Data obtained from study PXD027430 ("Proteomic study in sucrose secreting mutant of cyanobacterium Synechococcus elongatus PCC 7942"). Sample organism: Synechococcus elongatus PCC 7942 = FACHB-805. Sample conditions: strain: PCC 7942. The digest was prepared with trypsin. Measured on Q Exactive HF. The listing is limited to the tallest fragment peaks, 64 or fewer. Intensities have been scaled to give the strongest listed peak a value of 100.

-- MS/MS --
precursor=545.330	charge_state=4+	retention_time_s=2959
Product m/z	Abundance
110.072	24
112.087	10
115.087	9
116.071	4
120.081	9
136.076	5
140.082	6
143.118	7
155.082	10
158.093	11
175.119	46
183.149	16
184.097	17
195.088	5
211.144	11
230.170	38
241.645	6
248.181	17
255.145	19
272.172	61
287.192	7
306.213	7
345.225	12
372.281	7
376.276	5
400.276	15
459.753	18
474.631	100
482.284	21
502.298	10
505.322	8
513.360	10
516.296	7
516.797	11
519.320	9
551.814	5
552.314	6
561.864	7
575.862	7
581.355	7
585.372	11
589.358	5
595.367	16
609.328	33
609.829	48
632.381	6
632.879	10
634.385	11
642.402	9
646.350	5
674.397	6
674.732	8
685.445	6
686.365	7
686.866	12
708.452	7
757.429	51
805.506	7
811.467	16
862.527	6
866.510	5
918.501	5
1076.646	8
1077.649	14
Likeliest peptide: (tmt)-GILEDPK(tmt)RPESLIPR 0.99
PTMs: a TMT 6/10/11-plex tag on the N-terminus and a TMT 6/10/11-plex tag on K7; Formula: C92[13C]8H170N24[15N]2O27; Theoretical neutral mass: 2177.2938 Da; Intensity explained: 45%; Cleavages seen: 9 of 14; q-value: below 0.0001; Source protein: Acetylglutamate kinase (argB, Q6V1L5); Stretches of unproven order: P6-R8, P9-E10, S11-I13
Ions assigned: 112.087 imm. R-NH3, 158.093 y1-NH3, 175.119 y1, 230.170 intact tag, 255.145 y2-NH3, 272.172 y2, 287.192 b1, 372.281 a2, 400.276 b2, 474.631 y10³⁺, 513.360 b3, 585.372 y5, 642.402 b4, 757.429 b5, 811.467 y7
Apparently also in the isolation window: (tmt)-RGYGPTGIADPGPLLHGLR, 4+, precursor 544.81. Ions: 345.225 y3, 482.284 y4, 595.367 y5, 708.452 y6, 805.506 y7, 862.527 y8, 918.501 b7